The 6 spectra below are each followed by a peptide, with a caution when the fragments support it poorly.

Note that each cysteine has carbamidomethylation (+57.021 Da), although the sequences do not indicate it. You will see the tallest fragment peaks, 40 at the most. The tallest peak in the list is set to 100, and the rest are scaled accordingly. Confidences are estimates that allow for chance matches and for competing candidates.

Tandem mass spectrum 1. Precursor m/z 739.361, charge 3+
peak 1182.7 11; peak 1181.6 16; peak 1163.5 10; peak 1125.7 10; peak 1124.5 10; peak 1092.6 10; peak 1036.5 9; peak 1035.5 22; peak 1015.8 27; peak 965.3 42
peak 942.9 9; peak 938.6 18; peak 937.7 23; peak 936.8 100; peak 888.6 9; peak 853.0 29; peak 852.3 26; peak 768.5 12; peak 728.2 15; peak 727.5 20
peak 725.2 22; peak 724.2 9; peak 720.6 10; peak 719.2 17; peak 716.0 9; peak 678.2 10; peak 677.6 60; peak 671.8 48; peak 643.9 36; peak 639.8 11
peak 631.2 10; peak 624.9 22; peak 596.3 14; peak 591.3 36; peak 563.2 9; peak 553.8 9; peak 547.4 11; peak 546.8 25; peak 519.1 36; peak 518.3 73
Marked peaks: no ion series assigned
Suggested sequence: unassigned

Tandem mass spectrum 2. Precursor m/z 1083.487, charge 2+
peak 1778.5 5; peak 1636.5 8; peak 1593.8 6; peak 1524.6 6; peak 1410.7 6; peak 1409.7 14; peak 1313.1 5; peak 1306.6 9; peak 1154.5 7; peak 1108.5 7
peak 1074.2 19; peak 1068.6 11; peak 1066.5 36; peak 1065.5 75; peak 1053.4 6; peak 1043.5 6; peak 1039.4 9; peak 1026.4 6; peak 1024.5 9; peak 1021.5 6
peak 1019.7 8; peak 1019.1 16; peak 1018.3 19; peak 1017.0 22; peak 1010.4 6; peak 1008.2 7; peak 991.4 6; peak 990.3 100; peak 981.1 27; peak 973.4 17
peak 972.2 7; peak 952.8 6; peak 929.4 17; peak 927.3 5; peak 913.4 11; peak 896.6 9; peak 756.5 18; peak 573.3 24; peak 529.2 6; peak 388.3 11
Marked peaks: no ion series assigned
Suggested sequence: unknown

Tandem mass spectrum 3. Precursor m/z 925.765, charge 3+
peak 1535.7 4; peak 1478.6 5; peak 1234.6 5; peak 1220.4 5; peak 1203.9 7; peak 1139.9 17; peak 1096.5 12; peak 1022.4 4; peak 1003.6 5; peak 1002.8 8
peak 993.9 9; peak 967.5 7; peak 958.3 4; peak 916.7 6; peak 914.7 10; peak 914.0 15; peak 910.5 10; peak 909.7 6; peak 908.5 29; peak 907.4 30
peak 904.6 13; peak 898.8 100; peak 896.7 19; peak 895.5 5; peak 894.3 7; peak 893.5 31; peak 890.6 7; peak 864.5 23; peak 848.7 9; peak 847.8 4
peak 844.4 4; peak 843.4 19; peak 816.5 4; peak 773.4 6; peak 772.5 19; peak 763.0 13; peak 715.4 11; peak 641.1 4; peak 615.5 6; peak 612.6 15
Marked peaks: no ion series assigned
Suggested sequence: no reliable match

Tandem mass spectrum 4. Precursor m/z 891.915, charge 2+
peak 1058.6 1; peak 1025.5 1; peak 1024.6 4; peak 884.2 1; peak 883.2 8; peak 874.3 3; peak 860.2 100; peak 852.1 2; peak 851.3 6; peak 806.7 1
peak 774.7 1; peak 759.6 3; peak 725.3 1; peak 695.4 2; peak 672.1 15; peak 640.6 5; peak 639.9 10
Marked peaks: no ion series assigned
Suggested sequence: none found

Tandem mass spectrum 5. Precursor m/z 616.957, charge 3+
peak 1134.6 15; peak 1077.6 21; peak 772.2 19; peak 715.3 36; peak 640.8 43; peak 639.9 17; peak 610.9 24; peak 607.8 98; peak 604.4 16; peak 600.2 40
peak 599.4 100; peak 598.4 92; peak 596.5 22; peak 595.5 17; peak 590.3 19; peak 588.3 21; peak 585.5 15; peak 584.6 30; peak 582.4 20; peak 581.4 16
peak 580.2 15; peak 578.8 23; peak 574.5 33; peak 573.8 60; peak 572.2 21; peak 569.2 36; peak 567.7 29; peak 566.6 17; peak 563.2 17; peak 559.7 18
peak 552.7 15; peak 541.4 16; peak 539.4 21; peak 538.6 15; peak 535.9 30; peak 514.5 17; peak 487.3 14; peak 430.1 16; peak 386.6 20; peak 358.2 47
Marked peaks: no ion series assigned
Suggested sequence: no peptide assigned

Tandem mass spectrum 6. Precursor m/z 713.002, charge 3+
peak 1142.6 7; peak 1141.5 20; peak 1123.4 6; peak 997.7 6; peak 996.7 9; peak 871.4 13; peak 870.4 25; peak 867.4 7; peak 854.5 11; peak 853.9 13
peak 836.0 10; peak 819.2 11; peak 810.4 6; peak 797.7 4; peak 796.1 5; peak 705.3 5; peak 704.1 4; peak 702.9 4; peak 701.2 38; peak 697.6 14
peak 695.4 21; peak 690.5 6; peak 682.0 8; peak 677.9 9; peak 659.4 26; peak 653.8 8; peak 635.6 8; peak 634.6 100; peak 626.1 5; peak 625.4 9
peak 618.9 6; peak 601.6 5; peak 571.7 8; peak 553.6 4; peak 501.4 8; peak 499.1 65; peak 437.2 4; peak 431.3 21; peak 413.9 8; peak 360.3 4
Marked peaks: no ion series assigned
Suggested sequence: not identified

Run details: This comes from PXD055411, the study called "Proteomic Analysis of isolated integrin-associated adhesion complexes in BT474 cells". Biological source: Homo sapiens. Measured on LTQ FT. Fragment masses are of low resolution, good to about 0.5 m/z.